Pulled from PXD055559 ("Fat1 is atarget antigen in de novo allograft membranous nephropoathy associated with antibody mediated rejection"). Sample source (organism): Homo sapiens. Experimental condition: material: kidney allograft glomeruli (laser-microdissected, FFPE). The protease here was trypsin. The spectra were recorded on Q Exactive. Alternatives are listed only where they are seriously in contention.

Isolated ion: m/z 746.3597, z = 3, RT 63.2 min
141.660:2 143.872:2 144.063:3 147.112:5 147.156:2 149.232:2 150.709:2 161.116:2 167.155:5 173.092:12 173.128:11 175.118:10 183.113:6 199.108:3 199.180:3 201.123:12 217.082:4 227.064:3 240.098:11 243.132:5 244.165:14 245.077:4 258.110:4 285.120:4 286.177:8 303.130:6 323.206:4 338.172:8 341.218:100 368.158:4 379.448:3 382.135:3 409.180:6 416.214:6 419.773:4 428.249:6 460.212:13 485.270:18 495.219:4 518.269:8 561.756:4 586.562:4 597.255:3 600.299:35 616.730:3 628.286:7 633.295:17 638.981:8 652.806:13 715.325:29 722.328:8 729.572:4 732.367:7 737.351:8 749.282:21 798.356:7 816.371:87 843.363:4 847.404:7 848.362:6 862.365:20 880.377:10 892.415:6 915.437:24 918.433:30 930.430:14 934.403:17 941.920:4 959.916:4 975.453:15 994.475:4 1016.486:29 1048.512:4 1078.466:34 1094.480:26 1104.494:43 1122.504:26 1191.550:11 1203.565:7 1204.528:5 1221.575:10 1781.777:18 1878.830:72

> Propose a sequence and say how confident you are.
EQQDEHILEVTVTDN(deam)GSPPK, probability 99%

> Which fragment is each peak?
y1 (147.11), VT-CO internal (173.13), VT-H2O internal (183.11), VT internal (201.12), TD internal (217.08), DE-H2O internal (227.06), b2-H2O (240.10), LE internal (243.13), y2 (244.17), DE internal (245.08), b2 (258.11), y3-H2O (323.21), y3 (341.22), b3-H2O (368.16), DEH internal (382.14), y4 (428.25), y5 (485.27), DEHI internal (495.22), b9++ (561.76), y6 (600.30), b11-H2O++ (652.81), y7 (715.33), b6-H2O (749.28), y8-H2O (798.36), y8 (816.37), b7-H2O (862.37), b7 (880.38), y9 (915.44), b8-H2O (975.45), y10 (1016.49), b9-H2O (1104.49), b9 (1122.50), b10-H2O (1203.57), b10 (1221.58), b17-H2O (1878.83)